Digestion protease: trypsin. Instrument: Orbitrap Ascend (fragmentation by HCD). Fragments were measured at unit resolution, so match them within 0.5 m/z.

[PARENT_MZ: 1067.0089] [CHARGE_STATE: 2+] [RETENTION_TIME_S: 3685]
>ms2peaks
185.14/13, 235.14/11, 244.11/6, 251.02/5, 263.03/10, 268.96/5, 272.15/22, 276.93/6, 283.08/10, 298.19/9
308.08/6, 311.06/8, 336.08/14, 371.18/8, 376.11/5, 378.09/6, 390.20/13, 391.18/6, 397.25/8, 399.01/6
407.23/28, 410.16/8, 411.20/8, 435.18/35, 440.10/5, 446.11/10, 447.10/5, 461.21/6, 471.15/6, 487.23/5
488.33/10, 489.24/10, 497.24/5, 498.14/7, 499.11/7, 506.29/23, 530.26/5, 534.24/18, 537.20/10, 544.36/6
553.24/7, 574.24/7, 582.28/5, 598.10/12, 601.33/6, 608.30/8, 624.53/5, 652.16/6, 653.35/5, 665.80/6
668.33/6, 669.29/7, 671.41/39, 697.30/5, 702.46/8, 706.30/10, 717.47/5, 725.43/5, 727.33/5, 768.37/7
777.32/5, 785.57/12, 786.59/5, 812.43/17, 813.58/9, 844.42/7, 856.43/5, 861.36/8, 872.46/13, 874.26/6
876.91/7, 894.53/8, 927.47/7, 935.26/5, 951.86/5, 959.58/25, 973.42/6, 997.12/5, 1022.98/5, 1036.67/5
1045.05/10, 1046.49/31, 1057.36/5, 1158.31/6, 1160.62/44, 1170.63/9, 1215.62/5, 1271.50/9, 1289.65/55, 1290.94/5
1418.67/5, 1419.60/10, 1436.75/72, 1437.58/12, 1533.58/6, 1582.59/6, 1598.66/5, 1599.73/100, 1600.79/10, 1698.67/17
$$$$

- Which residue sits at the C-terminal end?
  R, that is, arginine.

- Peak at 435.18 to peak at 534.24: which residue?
  The spacing comes out at 99.06. That corresponds to valine (V), residue mass 99.07.

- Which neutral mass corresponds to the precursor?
  The calculation (m/z − 1.00728) × 2 returns 2132.003 Da.

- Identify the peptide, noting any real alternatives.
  {"VGDYVYFENSSSNPYLIR(+10)": "99%"}

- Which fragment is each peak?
  185.14 is y1, 244.11 is a3, 272.15 is b3, 298.19 is y2, 407.23 is a4, 435.18 is b4, 506.29 is a5, 534.24 is b5, 574.24 is y4, 669.29 is a6, 671.41 is y5, 697.30 is b6, 768.37 is y6-NH3, 785.57 is y6, 786.59 is y6+i, 844.42 is b7, 872.46 is y7, 959.58 is y8, 973.42 is b8, 1046.49 is y9, 1160.62 is y10, 1289.65 is y11, 1418.67 is y12-H2O, 1419.60 is y12-NH3, 1436.75 is y12, 1437.58 is y12+i, 1599.73 is y13, 1600.79 is y13+i